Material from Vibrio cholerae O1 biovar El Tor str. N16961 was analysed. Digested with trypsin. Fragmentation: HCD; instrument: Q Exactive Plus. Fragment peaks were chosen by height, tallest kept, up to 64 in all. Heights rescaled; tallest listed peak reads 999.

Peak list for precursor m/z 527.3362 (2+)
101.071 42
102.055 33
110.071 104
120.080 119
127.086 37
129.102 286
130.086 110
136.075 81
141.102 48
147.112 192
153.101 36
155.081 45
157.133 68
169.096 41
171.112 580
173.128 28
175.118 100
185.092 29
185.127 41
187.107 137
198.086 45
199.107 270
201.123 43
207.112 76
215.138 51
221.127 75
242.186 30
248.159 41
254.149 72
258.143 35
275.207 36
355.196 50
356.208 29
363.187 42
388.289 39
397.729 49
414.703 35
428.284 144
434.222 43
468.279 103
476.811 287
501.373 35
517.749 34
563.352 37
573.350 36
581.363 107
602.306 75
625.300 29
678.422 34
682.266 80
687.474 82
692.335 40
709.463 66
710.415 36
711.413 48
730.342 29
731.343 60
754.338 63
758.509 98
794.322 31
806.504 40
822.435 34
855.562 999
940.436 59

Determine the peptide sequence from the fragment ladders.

Precursor: m/z 527.3362; charge: 2+; neutral mass: 1052.658 Da.

Take water plus a proton (19.018) as the start and read the y series from the C-terminus:
y1 147.112: +128.094 = K
y2 275.207: +128.095 = K
y3 388.289: +113.082 = L/I
y4 501.373: +113.084 = L/I
y6 687.474: +186.101 = a gap that fits S + V (order open)
y7 758.509: +71.035 = A
y8 855.562: +97.053 = P
What is left from the last y ion to MH+: 198.10 = a gap that fits P + T (order open)

Combined: (198.10 Da)PA(186.101 Da)LLKK. These steps give only the mass of each gap. L = Leu or Ile.

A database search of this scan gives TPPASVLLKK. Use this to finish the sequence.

TP weighs 198.100, for the gap of 198.10.
SV weighs 186.100, for the gap of 186.101.
Peptide mass: 1052.659 Da (calculated).

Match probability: 0.99
What each peak is: y1-H2O (129.102) | y1-NH3 (130.086) | internal PA-CO (141.102) | y1 (147.112) | internal PA (169.096) | a2 (171.112) | internal SV (187.107) | b2 (199.107) | internal LK (242.186) | internal ASV (258.143) | y2 (275.207) | internal PASV (355.196) | y3 (388.289) | y8^2+ (428.284) | internal PASVL (468.279) | y9^2+ (476.811) | y4 (501.373) | internal PASVLL (581.363) | y6 (687.474) | y7 (758.509) | y8 (855.562)